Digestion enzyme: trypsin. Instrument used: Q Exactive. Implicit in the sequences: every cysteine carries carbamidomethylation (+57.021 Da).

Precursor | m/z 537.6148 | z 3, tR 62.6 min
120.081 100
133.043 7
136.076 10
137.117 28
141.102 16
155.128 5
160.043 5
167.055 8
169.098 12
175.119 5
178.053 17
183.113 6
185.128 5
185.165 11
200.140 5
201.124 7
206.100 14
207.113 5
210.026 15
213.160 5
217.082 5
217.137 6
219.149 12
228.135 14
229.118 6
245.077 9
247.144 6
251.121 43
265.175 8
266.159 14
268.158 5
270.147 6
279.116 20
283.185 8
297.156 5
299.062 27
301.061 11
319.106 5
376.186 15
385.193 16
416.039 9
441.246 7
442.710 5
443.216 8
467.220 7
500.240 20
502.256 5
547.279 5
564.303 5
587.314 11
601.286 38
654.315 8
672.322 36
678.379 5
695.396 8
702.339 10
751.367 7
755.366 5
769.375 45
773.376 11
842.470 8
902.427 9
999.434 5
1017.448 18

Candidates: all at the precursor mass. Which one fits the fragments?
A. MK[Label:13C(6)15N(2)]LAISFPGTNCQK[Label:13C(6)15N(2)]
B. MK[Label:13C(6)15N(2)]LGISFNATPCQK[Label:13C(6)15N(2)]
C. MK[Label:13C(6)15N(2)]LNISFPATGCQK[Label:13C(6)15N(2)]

Answer C: MK[Label:13C(6)15N(2)]LNISFPATGCQK[Label:13C(6)15N(2)].

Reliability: very high
Ions assigned: 120.081: imm. F, 769.375: y7+, 601.286: y5+, 672.322: y6+, 137.117: y1-H2O+, 500.240: y4+, 385.193: y7++, 141.102: internal PA-CO, 376.186: y7-H2O++, 228.135: internal LN, 266.159: y2-NH3+, 169.098: internal PA, 443.216: y3+, 283.185: y2+, 654.315: y6-H2O+, 842.470: b7+, 695.396: b6+, 265.175: y2-H2O+, 201.124: internal IS, 751.367: y7-H2O+, 133.043: imm. C(cam), 270.147: internal PAT, 183.113: internal IS-H2O, 200.140: internal LN-CO, 678.379: b6-NH3+, 319.106: internal TGC, 155.128: y1+, 268.158: b2+